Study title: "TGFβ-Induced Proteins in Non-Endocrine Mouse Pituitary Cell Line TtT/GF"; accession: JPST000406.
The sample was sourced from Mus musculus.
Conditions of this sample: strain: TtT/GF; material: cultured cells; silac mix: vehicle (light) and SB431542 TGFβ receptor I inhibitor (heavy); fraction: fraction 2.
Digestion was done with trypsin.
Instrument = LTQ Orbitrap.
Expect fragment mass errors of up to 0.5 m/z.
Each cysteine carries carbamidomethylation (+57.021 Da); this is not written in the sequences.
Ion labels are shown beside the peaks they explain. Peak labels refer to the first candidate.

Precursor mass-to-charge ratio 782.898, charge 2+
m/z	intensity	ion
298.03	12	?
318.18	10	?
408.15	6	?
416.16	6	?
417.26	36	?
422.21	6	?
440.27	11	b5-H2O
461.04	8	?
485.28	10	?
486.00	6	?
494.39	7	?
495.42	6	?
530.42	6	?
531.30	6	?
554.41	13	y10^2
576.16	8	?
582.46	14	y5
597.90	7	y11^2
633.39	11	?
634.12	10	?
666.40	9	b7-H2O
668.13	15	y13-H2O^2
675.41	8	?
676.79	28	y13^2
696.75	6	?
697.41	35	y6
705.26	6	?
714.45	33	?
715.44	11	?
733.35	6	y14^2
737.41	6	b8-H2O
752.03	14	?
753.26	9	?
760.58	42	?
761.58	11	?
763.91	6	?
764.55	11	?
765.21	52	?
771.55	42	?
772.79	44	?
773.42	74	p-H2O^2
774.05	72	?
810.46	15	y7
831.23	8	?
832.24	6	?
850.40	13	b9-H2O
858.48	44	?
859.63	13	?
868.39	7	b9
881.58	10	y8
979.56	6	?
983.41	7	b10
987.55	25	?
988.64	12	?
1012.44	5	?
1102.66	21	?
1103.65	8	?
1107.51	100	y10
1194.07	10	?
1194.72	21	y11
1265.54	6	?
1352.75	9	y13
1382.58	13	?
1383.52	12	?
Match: VLGTSPEAIDSAENR[+6.0201]
Certainty: near certain
Not ruled out: none in contention
Mods: a heavy SILAC label on R15 | Intensity explained: 36% | Bond coverage: 8 of 14 | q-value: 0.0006 | Source protein: Multifunctional protein CAD (Cad, B2RQC6) | Location: 1034-1048 | Organism: Mus musculus | Precursor neutral mass: 1563.781 Da